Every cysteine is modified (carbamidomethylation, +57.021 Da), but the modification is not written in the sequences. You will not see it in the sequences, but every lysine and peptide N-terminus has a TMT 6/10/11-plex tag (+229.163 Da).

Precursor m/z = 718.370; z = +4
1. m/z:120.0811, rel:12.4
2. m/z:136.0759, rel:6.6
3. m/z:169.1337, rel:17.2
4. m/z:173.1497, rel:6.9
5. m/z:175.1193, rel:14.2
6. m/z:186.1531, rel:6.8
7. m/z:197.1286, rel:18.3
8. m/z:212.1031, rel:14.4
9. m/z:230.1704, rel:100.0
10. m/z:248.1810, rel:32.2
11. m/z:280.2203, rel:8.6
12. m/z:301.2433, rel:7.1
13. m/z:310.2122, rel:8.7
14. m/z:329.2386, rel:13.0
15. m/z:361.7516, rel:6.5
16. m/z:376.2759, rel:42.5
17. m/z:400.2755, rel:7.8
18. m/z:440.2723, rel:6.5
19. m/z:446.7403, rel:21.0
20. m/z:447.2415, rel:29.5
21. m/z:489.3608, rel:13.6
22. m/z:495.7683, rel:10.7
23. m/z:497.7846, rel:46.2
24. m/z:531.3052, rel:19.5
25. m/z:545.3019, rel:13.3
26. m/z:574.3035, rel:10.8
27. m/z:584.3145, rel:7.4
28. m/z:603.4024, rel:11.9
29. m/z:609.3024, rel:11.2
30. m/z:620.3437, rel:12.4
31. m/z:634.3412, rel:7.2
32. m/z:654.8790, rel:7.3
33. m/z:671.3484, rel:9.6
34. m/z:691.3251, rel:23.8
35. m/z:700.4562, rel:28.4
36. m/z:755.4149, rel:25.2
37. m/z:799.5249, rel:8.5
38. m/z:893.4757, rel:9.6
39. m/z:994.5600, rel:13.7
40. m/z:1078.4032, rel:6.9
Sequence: KYEDICPSTHNMDVPNIK, carrying a sodium ion in place of a proton (+21.982 Da) at an undetermined site
ID confidence: weak
Measured neutral mass: 2869.451 Da
What each peak is:
m/z 136.0759: immonium Y
m/z 230.1704: whole tag
m/z 376.2759: y1
m/z 440.2723: b3²⁺
m/z 489.3608: y2
m/z 497.7846: b4²⁺
m/z 603.4024: y3
m/z 634.3412: b6²⁺
m/z 691.3251: b13³⁺
m/z 700.4562: y4
m/z 799.5249: y5
m/z 994.5600: b4

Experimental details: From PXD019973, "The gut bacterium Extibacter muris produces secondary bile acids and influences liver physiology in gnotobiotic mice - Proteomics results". Source organism: Mus musculus. Sample conditions: material: liver. Proteins were subjected to digestion with trypsin. Instrument = Q Exactive HF.